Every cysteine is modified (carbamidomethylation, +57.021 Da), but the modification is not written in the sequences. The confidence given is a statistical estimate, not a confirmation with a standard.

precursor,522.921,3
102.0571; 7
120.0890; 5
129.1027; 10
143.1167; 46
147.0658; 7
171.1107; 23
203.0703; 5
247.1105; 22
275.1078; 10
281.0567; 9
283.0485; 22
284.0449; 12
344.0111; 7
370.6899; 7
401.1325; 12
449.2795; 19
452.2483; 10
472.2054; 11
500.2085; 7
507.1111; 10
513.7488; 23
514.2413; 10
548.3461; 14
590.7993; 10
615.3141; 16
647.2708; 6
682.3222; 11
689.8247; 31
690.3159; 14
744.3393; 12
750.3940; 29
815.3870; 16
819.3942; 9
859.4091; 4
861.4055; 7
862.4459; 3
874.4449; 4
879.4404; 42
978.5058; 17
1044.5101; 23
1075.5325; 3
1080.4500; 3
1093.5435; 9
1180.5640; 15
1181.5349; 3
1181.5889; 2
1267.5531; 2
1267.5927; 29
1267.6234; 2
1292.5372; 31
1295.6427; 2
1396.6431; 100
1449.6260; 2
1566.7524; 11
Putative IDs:
#1 GIESSDVESDVSSKK (high)
Molecular formula: C63H107N17O29 | Calculated monoisotopic mass: 1565.7421 Da | Observed mass: 1565.741 Da | Stretches of unproven order: G1-I2, S9-D10
Labelled peaks:
102.0571; 7 "?"
120.0890; 5 "?"
129.1027; 10 "y1-H2O"
143.1167; 46 "a2"
147.0658; 7 "?"
171.1107; 23 "b2"
203.0703; 5 "?"
247.1105; 22 "?"
275.1078; 10 "?"
281.0567; 9 "?"
283.0485; 22 "?"
284.0449; 12 "?"
344.0111; 7 "?"
370.6899; 7 "?"
401.1325; 12 "?"
449.2795; 19 "y4"
452.2483; 10 "?"
472.2054; 11 "?"
500.2085; 7 "?"
507.1111; 10 "?"
513.7488; 23 "?"
514.2413; 10 "?"
548.3461; 14 "y5"
590.7993; 10 "y11^2+"
615.3141; 16 "?"
647.2708; 6 "?"
682.3222; 11 "?"
689.8247; 31 "y13-H2O^2+"
690.3159; 14 "y13-NH3^2+"
744.3393; 12 "?"
750.3940; 29 "y7"
815.3870; 16 "?"
819.3942; 9 "?"
859.4091; 4 "?"
861.4055; 7 "?"
862.4459; 3 "?"
874.4449; 4 "?"
879.4404; 42 "y8"
978.5058; 17 "y9"
1044.5101; 23 "?"
1075.5325; 3 "y10-H2O"
1080.4500; 3 "?"
1093.5435; 9 "y10"
1180.5640; 15 "y11"
1181.5349; 3 "?"
1181.5889; 2 "?"
1267.5531; 2 "?"
1267.5927; 29 "y12"
1267.6234; 2 "?"
1292.5372; 31 "b13"
1295.6427; 2 "?"
1396.6431; 100 "y13"
1449.6260; 2 "?"
1566.7524; 11 "precursor"

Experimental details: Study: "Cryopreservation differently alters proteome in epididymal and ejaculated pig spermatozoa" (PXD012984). Origin (species): Sus scrofa domesticus. The sample: material: spermatozoa. The peptides come from proteins digested with trypsin. Instrument: TripleTOF 5600.